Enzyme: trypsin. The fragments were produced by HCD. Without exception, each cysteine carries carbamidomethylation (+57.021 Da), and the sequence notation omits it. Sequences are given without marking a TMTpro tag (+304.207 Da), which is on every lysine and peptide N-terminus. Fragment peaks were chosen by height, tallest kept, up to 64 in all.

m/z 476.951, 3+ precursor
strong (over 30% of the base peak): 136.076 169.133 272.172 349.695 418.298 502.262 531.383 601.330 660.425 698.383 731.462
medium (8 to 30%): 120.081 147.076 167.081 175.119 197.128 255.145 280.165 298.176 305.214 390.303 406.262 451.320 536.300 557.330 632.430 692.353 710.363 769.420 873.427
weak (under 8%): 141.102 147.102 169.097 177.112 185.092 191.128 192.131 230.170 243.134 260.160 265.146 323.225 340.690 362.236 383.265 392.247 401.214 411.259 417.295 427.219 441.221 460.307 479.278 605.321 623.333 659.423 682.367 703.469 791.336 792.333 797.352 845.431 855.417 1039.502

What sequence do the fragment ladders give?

Given a precursor m/z of 476.951 and a charge of 3+, the neutral mass equals 1427.831 Da.

y-ion ladder, read starting at the C-terminus, from H2O plus a proton (19.018):
y1 175.119: +156.101 = R
y2 272.172: +97.053 = P
y3 401.214: +129.042 = E
y4 502.262: +101.048 = T
y5 601.330: +99.068 = V
y6 698.383: +97.053 = P
y7 769.420: +71.037 = A
Spacing between the final y ion and MH+: 659.42 = an unread stretch

b series, read from the N-terminus, beginning at a proton (1.007):
b1 418.298: +417.291 = L/I with the terminal +304.21
b2 531.383: +113.085 = L/I
b3 660.425: +129.042 = E
b4 731.462: +71.037 = A

The matched peptide reads ILEAPVTEPR and has a calculated mass of 1427.831 Da. The ladders do not distinguish L from I.

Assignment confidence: 99%
Peak identities: y1 at 175.119, y2 at 272.172, y3 at 401.214, y4 at 502.262, y5 at 601.330, y6 at 698.383, y6^2 at 349.695, y7 at 769.420, b1 at 418.298, b2 at 531.383, b3 at 660.425, b4 at 731.462, y2-17 at 255.145, y6-18^2 at 340.690, y8-17^2 at 441.221, a1 at 390.303, a3 at 632.430, a4 at 703.469, internal AP-28 at 141.102, internal AP at 169.097, internal PV-28 at 169.133, internal PV at 197.128, internal LE at 243.134, internal PVT-18 at 280.165, internal PVT at 298.176, internal PVTE at 427.219, tag ion at 305.214